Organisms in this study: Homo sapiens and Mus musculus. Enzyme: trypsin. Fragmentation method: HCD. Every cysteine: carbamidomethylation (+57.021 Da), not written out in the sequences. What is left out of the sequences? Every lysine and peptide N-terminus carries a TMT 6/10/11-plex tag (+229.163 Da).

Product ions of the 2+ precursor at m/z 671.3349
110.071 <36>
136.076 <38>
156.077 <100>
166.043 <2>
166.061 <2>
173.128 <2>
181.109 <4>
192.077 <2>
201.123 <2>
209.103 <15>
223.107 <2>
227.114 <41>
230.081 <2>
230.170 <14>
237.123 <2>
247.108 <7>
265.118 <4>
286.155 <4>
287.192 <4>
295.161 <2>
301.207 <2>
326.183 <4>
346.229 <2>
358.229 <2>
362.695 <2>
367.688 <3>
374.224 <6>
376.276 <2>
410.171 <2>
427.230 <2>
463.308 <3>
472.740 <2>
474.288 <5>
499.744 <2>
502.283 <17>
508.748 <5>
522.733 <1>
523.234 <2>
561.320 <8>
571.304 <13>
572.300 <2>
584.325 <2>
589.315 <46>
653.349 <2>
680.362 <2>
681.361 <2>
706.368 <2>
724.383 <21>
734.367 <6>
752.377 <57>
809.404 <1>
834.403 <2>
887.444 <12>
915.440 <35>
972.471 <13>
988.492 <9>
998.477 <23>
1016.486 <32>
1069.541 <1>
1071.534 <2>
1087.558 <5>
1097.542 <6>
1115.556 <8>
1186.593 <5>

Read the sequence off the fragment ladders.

Since the precursor at m/z 671.3349 has charge 2+, its neutral mass is 1340.655 Da.

y series, C-terminal end first, starting from the mass of water plus a proton (19.018):
y1 156.077: +137.059 = H
y2 227.114: +71.037 = A
y3 326.183: +99.069 = V
y4 427.230: +101.047 = T
Between the last y ion and the whole peptide (MH+): 914.43 = a stretch of undetermined residues

b series, read from the N-terminus, starting from a proton (1.007):
b1 287.192: +286.185 = G with the terminal +229.16
b2 374.224: +87.032 = S
b3 502.283: +128.059 = Q
b4 589.315: +87.032 = S
b5 752.377: +163.062 = Y
b6 915.440: +163.063 = Y
b7 1016.486: +101.046 = T
b8 1115.556: +99.070 = V
b9 1186.593: +71.037 = A
From the last b ion to the whole peptide (MH+ - H2O): 137.06 = H

The match is GSQSYYTVAH (calculated mass 1340.656 Da).

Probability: 0.99
Explained peaks:
m/z 156.08: y1 +H
m/z 227.11: y2 +A
m/z 326.18: y3 +V
m/z 427.23: y4 +T
m/z 287.19: b1 +G
m/z 374.22: b2 +S
m/z 502.28: b3 +Q
m/z 589.32: b4 +S
m/z 752.38: b5 +Y
m/z 915.44: b6 +Y
m/z 1016.49: b7 +T
m/z 1115.56: b8 +V
m/z 1186.59: b9 +A
m/z 209.10: y2-H2O
m/z 571.30: b4-H2O
m/z 734.37: b5-H2O
m/z 998.48: b7-H2O
m/z 1097.54: b8-H2O
m/z 346.23: a2
m/z 474.29: a3
m/z 561.32: a4
m/z 724.38: a5
m/z 887.44: a6
m/z 988.49: a7
m/z 1087.56: a8
m/z 173.13: int. TV-CO
m/z 201.12: int. TV
m/z 237.12: int. YT-CO
m/z 247.11: int. YT-H2O
m/z 265.12: int. YT
m/z 110.07: H immonium
m/z 136.08: Y immonium
m/z 230.17: tag ion